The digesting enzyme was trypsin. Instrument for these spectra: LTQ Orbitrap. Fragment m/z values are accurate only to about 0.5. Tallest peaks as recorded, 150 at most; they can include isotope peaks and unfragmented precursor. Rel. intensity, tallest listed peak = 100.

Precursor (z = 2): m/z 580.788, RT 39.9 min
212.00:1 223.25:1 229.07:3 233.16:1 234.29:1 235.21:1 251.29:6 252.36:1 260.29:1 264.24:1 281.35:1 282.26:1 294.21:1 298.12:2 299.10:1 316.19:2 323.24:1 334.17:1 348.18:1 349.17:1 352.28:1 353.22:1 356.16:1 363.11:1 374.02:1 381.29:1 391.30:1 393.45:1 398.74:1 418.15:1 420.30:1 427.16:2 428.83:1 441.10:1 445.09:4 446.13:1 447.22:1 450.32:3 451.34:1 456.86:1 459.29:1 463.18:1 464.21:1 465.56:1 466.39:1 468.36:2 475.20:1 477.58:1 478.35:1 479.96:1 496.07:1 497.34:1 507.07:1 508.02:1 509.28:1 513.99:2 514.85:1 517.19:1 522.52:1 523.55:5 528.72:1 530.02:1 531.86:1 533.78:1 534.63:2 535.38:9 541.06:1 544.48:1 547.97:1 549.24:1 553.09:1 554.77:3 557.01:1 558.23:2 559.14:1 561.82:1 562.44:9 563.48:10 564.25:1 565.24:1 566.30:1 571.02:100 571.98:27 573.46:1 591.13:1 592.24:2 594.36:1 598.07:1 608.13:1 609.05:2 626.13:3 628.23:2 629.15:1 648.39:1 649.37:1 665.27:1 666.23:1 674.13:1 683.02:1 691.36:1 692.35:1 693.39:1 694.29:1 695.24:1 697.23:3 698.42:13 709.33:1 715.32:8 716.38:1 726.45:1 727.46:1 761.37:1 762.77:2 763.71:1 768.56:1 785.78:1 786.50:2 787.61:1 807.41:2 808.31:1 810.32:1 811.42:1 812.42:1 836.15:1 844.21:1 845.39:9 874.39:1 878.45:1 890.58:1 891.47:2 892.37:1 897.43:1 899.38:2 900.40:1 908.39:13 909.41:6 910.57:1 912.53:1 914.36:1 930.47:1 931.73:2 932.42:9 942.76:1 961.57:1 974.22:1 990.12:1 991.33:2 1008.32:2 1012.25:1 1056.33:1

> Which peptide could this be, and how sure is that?
NNSFYGPEVK(+6.02)
Confidence: 0.99
Competing matches: none in contention

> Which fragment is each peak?
mz,ion
229.07,b2
298.12,b3-H2O
445.09,b4-H2O
446.13,b4-H2O M+1
535.38,y5
626.13,b5
698.42,y6
845.39,y7
932.42,y8
991.33,b9-NH3

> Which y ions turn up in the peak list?
y5, y6, y7 and y8.

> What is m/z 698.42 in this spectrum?
The m/z 698.42 peak is y6, meaning the last 6 residues (YGPEVK), charge 1+.

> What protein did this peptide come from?
Xanthine dehydrogenase/oxidase (Xdh, Q00519), residues 707 to 716.

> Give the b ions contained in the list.
b2 and b5.